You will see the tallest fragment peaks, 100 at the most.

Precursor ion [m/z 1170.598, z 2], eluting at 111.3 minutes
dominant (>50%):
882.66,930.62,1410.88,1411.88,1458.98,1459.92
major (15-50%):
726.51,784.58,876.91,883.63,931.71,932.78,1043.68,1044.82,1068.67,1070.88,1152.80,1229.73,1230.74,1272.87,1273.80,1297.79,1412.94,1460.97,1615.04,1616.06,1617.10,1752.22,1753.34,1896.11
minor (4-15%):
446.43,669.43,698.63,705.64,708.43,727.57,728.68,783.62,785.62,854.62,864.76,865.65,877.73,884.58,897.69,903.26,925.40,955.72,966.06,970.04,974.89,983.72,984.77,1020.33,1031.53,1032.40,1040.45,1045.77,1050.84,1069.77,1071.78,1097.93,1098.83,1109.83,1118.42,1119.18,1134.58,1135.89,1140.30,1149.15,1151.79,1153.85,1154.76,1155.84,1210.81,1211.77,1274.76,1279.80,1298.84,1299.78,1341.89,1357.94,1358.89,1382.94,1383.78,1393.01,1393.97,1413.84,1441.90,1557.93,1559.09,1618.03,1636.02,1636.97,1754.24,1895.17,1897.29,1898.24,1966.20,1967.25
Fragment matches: y4+ = 446.43 | y6+ +C(cam)V = 705.64 | y8+ +PQ = 930.62 | y9+ +L = 1043.68 | y11+ +TQ = 1272.87 | y12+ +W = 1458.98 | y13+ +V = 1557.93 | y14+ +G = 1615.04 | y15++ +H = 876.91 | y17++ +C(pam)I = 1020.33 | y18++ +T = 1070.88 | b6+ = 726.51 | b7+ +G = 783.62 | b8+ +V = 882.66 | b9+ +W = 1068.67 | b11+ +TQ = 1297.79 | b12+ +L = 1410.88 | b14+ +PQ = 1636.02 | b16+ +C(cam)V = 1895.17 | b17+ +A = 1966.20 | b17++ = 983.72 | b19++ +ID = 1097.93 | y12-NH3+ = 1441.90 | y19-H2O++ = 1118.42 | b6-H2O+ = 708.43 | b10-H2O+ = 1151.79 | b11-H2O+ = 1279.80 | b12-NH3+ = 1393.97 | a6+ = 698.63 | a8+ = 854.62 | b6+ iso1 = 727.57 | b8+ iso1 = 883.63 | y8+ iso1 = 931.71 | y9+ iso1 = 1044.82 | b9+ iso1 = 1069.77 | y11+ iso1 = 1273.80 | b11+ iso1 = 1298.84 | b12+ iso1 = 1411.88 | y12+ iso1 = 1459.92 | y13+ iso1 = 1559.09 | y14+ iso1 = 1616.06 | b14+ iso1 = 1636.97 | b16+ iso1 = 1896.11 | b17+ iso1 = 1967.25
ID: SITC(pam)IHGVWTQLPQC(cam)VAIDK
Probability: 0.70

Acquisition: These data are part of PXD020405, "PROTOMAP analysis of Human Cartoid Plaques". Sample from Homo sapiens. Sample details: material: carotid atherosclerotic plaque tissue; clinical group: carotid atherosclerosis; method: SDS-PAGE in-gel tryptic digest, label-free LC-MS/MS; fraction: gel band 3. The digest was prepared with trypsin. Ion dissociation was performed by CID. Fragments were measured at unit resolution, so match them within 0.5 m/z.